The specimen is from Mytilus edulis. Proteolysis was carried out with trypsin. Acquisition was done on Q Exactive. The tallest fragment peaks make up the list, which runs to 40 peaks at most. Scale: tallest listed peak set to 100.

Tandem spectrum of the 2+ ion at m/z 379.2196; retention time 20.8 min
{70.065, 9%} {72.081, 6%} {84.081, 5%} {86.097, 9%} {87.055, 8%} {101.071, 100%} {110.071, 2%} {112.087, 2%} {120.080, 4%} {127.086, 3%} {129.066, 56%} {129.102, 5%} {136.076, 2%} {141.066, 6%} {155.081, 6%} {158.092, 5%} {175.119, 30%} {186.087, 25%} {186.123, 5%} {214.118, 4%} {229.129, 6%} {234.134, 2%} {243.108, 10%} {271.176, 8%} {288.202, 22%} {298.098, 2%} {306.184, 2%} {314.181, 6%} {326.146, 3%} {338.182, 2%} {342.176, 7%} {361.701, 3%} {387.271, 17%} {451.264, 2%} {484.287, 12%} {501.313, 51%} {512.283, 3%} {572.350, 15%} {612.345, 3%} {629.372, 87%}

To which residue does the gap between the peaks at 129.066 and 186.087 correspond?
With a residue mass of 57.021, glycine (G) matches the gap of 57.021.

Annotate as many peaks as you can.
y1 at 175.12 | y2 at 288.20 | y3 at 387.27 | y4 at 501.31 | y5 at 572.35 | y6 at 629.37 | b2 at 129.07 | b3 at 186.09 | y2-NH3 at 271.18 | y4-NH3 at 484.29 | y6-NH3 at 612.35 | a2 at 101.07 | a3 at 158.09 | int NV-CO at 186.12 | int NV at 214.12 | int GAN at 243.11 | int GANV at 342.18 | V immonium at 72.08 | L/I immonium at 86.10 | N immonium at 87.06 | R-NH3 immonium at 112.09

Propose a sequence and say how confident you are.
GAGANVLR (firm, 99%)

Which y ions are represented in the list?
y1, y2, y3, y4, y5 and y6.